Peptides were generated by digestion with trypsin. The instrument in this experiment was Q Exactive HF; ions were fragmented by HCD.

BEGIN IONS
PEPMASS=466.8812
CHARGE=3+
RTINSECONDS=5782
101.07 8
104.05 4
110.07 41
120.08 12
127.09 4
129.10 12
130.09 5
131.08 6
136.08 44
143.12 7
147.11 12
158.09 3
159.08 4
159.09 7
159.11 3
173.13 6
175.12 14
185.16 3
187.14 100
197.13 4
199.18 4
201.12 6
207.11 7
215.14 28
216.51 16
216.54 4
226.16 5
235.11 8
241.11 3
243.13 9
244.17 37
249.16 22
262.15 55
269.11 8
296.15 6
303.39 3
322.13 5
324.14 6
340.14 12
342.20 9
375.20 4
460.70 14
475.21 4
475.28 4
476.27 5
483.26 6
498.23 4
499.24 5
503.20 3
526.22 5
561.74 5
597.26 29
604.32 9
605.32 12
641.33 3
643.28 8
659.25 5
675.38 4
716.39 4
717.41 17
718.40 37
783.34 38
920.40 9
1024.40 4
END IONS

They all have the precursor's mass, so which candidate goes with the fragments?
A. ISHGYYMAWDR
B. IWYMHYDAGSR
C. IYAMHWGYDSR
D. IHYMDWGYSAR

Choice C (IYAMHWGYDSR).

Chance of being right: 99%
Labelled peaks: 104.05 (immonium M); 110.07 (immonium H); 136.08 (immonium Y); 158.09 (y1-NH3); 159.09 (immonium W); 175.12 (y1); 249.16 (a2); 262.15 (y2); 340.14 (int AMH); 460.70 (y7^2); 503.20 (int YAMH); 526.22 (y8^2); 561.74 (y9^2); 597.26 (y5); 643.28 (y10^2); 783.34 (y6); 920.40 (y7)